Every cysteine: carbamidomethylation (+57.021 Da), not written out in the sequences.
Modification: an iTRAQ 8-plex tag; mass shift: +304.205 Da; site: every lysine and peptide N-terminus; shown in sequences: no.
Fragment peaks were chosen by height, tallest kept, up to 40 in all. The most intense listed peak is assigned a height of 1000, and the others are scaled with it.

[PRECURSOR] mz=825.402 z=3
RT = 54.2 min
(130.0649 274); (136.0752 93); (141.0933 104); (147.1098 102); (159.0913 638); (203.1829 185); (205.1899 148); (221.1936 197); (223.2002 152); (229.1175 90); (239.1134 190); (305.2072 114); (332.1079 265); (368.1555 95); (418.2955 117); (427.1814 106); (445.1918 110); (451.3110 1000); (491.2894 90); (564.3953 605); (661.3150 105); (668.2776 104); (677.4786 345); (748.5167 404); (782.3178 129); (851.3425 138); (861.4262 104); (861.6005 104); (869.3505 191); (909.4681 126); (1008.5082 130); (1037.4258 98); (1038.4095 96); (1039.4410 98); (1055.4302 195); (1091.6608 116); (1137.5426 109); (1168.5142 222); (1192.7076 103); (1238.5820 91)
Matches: {"LM[Oxidation]SQEVDDVEFTVEDLER": "90%"}
Molecular formula: C98[13C]7H168N25[15N]O40S
Theoretical neutral mass: 2473.1837 Da
Backbone bonds with an ion: 7 of 17
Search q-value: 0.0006
Taxon: Penaeus vannamei
Precursor neutral mass: 2473.184 Da
What each peak is:
(130.0649 274) <?>; (136.0752 93) <?>; (141.0933 104) <?>; (147.1098 102) <?>; (159.0913 638) <?>; (203.1829 185) <?>; (205.1899 148) <?>; (221.1936 197) <?>; (223.2002 152) <?>; (229.1175 90) <?>; (239.1134 190) <?>; (305.2072 114) <?>; (332.1079 265) <?>; (368.1555 95) <?>; (418.2955 117) <b1>; (427.1814 106) <?>; (445.1918 110) <?>; (451.3110 1000) <?>; (491.2894 90) <?>; (564.3953 605) <?>; (661.3150 105) <y5>; (668.2776 104) <?>; (677.4786 345) <?>; (748.5167 404) <?>; (782.3178 129) <?>; (851.3425 138) <?>; (861.4262 104) <y7>; (861.6005 104) <?>; (869.3505 191) <?>; (909.4681 126) <b5>; (1008.5082 130) <y8>; (1037.4258 98) <?>; (1038.4095 96) <?>; (1039.4410 98) <?>; (1055.4302 195) <?>; (1091.6608 116) <?>; (1137.5426 109) <y9>; (1168.5142 222) <?>; (1192.7076 103) <?>; (1238.5820 91) <b8>

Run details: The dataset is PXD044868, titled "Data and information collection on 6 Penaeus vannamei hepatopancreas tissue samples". Organism(s): Penaeus vannamei. Sample details: material: hepatopancreas; treatment: white spot syndrome virus infection; time: 12 h post infection. Digestion of the proteins employed trypsin. The instrument was Q Exactive HF.